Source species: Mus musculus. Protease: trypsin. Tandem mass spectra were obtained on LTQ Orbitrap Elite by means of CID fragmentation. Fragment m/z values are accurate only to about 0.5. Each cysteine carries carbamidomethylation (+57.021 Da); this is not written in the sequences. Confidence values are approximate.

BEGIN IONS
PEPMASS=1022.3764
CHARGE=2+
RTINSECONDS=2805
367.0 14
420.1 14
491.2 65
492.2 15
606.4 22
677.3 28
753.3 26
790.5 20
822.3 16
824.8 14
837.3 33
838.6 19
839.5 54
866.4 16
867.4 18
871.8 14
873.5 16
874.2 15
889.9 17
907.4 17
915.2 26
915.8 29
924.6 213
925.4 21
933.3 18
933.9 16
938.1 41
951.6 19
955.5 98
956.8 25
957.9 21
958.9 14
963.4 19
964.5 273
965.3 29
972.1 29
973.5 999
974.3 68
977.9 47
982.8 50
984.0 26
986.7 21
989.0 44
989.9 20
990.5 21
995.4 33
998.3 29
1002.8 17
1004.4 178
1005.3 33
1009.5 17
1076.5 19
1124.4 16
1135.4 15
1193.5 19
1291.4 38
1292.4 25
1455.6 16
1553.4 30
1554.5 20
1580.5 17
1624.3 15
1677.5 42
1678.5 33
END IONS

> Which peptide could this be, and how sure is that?
AKS[Phospho]PSSDS[Phospho]WTCADASTGR [strong]

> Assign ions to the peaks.
  420.1 y4
  491.2 y5
  606.4 y6
  677.3 y7
  837.3 y8
  1291.4 y11
  1677.5 y15
  986.7 y17^2
  753.3 b7
  1553.4 b13
  1193.5 y11-H3PO4
  977.9 y17-H2O^2
  822.3 b8-H3PO4
  973.5 precursor-H3PO4^2
  492.2 y5 13C
  1292.4 y11 13C
  1554.5 b13 13C
  1678.5 y15 13C

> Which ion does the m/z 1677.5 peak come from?
The peak at m/z 1677.5 comes from y15, that is, the last 15 residues (PSSDSWTCADASTGR), charge 1+.

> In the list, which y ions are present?
y4, y5, y6, y7, y8, y11, y15 and y17.